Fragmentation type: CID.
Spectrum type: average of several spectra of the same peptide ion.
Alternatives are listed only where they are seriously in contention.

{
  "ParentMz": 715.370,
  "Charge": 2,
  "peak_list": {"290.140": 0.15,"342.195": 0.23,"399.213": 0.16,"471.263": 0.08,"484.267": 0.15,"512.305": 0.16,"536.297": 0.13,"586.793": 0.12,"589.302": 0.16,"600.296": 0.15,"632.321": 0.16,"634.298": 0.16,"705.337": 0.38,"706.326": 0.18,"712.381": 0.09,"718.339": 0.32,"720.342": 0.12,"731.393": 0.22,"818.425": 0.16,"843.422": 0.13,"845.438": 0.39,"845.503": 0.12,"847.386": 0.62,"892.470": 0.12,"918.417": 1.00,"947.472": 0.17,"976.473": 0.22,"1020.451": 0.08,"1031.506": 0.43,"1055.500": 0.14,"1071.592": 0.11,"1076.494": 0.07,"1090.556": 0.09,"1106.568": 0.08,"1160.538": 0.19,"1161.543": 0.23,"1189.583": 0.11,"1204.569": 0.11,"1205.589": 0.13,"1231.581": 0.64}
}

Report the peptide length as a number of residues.
12 residues long.

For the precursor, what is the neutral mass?
1428.725 Da, obtained as 2 × (m/z − 1.00728).

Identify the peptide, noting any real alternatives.
VVAELAEELWDR, 99%

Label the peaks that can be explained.
y2	290.140
y4	589.302
y5	718.339
y6	847.386
y7	918.417
y8	1031.506
y9	1160.538
y10	1231.581
b4	399.213
b5	512.305
b7	712.381
y9 M+1	1161.543

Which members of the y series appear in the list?
y2, y4, y5, y6, y7, y8, y9 and y10.

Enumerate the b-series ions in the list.
b4, b5 and b7.

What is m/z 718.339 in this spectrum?
m/z 718.339 is assigned as y5, that is, the last 5 residues (ELWDR), charge 1+.